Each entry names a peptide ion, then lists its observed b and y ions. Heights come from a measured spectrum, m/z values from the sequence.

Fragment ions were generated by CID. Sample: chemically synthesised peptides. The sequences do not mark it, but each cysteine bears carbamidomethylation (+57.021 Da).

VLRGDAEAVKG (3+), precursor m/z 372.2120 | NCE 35
<pre>
508.2802=1.00 y10(2+)
451.7382=0.59 y9(2+)
303.2027=0.50 y3
204.1343=0.47 y2
503.2824=0.36 y5
612.3464=0.30 b6
574.3195=0.27 y6
406.7167=0.23 b8(2+)
185.1341=0.19 b3(2+)
187.6235=0.19 y4(2+)
541.3093=0.16 b5
287.6634=0.15 y6(2+)
271.1583=0.14 b5(2+)
306.6768=0.13 b6(2+)
213.1598=0.09 b2
741.3890=0.08 b7
520.2984=0.06 b10(2+)
812.4261=0.05 b8
213.6448=0.03 b4(2+)
252.1448=0.03 y5(2+)
374.2398=0.03 y4
456.2509=0.03 b9(2+)
345.1768=0.02 y7(2+)
426.2823=0.02 b4
</pre>

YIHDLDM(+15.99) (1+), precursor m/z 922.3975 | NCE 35
<pre>
757.3515=1.00 b6
642.3246=0.70 b5
646.2501=0.66 y5
529.2405=0.33 b4
414.2136=0.18 b3
759.3342=0.06 y6
394.1642=0.04 y3
509.1912=0.03 y4
</pre>

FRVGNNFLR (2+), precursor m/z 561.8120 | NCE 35
<pre>
819.4471=1.00 y7
948.5050=0.56 b8
720.3787=0.54 y6
835.4210=0.35 b7
175.1190=0.26 y1
304.1768=0.26 b2
688.3525=0.20 b6
549.3143=0.13 y4
288.2030=0.12 y2
418.2141=0.10 b7(2+)
488.2778=0.10 y8(2+)
435.2714=0.09 y3
663.3573=0.09 y5
460.2667=0.06 b4
410.2272=0.05 y7(2+)
574.3096=0.05 b5
403.2452=0.03 b3
344.6799=0.02 b6(2+)
474.7561=0.02 b8(2+)
</pre>

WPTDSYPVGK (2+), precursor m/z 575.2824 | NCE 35
<pre>
866.4254=1.00 y8
400.2554=0.96 y4
963.4782=0.91 y9
482.2427=0.89 y9(2+)
765.3777=0.70 y7
563.3188=0.63 y5
650.3508=0.42 y6
204.1343=0.33 y2
284.1393=0.30 b2
946.4305=0.14 b8
500.2140=0.12 b4
385.1870=0.09 b3
750.3093=0.09 b6
303.2027=0.08 y3
433.7163=0.06 y8(2+)
1003.4520=0.06 b9
383.1925=0.01 y7(2+)
</pre>

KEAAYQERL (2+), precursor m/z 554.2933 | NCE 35
<pre>
545.3042=1.00 y4
850.4418=0.14 y7
779.4046=0.08 y6
708.3675=0.07 y5
488.7460=0.06 b8(2+)
490.2458=0.05 y8(2+)
329.1819=0.03 b3
417.2456=0.03 y3
258.1448=0.02 b2
288.2030=0.02 y2
354.6874=0.01 y5(2+)
400.2191=0.01 b4
</pre>

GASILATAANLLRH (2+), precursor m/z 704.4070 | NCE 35
<pre>
675.8962=1.00 y13(2+)
895.5108=0.69 y8
1252.7372=0.62 b13
966.5479=0.61 y9
626.8723=0.47 b13(2+)
723.4260=0.43 y6
640.3777=0.38 y12(2+)
1079.6320=0.35 y10
685.3879=0.33 b8
794.4631=0.33 y7
652.3889=0.32 y5
540.3196=0.31 y10(2+)
596.8617=0.31 y11(2+)
312.1779=0.22 y2
425.2619=0.21 y3
513.3031=0.21 b6
538.3460=0.19 y4
614.3508=0.19 b7
983.5520=0.14 b11
483.7776=0.08 y9(2+)
870.4680=0.07 b10
329.1819=0.04 b4
442.2660=0.04 b5
1096.6361=0.04 b12
756.4250=0.03 b9
216.0979=0.01 b3
448.2591=0.01 y8(2+)
1192.7161=0.01 y11
</pre>

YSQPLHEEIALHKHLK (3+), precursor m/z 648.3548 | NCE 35
<pre>
782.9515=1.00 y13(2+)
773.9042=0.30 b13(2+)
890.4968=0.15 y15(2+)
584.7853=0.13 b10(2+)
898.9758=0.13 b15(2+)
846.5308=0.10 y7
709.8568=0.09 b12(2+)
525.3508=0.05 y4
734.4252=0.05 y12(2+)
775.4937=0.05 y6
251.1026=0.04 b2
397.2558=0.04 y3
480.3111=0.04 y8(2+)
662.4097=0.04 y5
677.8831=0.04 y11(2+)
1168.5634=0.04 b10
379.1612=0.03 b3
476.2140=0.03 b4
544.8324=0.03 y9(2+)
549.2667=0.03 b9(2+)
609.3537=0.03 y10(2+)
855.3995=0.03 b7
260.1969=0.02 y2
331.7085=0.02 y5(2+)
388.2505=0.02 y6(2+)
589.2980=0.02 b5
984.4421=0.02 b8
492.7247=0.01 b8(2+)
641.3273=0.01 b11(2+)
</pre>

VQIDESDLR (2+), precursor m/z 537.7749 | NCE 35
<pre>
847.4156=1.00 y7
228.1343=0.36 b2
734.3315=0.35 y6
288.2030=0.13 y2
488.2407=0.13 y8(2+)
787.3469=0.12 b7
490.2620=0.11 y4
341.2183=0.08 b3
619.3046=0.07 y5
424.2114=0.05 y7(2+)
456.2453=0.04 b4
403.2299=0.03 y3
585.2878=0.02 b5
900.4309=0.01 b8
</pre>

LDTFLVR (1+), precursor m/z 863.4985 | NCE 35
<pre>
635.3875=1.00 y5
750.4145=0.03 y6
590.3184=0.02 b5
477.2344=0.01 b4
689.3868=0.01 b6
</pre>

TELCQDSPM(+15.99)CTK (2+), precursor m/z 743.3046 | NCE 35
<pre>
628.2594=1.00 y10(2+)
652.2793=0.68 y5
854.3383=0.47 y7
982.3969=0.43 y8
1142.4275=0.41 y9
571.7174=0.26 y9(2+)
834.3298=0.20 b7
1255.5116=0.15 y10
408.1911=0.13 y3
504.2122=0.11 b4
231.0975=0.10 b2
344.1816=0.10 b3
632.2708=0.10 b5
1078.4180=0.10 b9
555.2265=0.07 y4
1238.4486=0.07 b10
1339.4963=0.07 b11
248.1605=0.04 y2
692.7807=0.03 y11(2+)
491.7021=0.01 y8(2+)
931.3826=0.01 b8
</pre>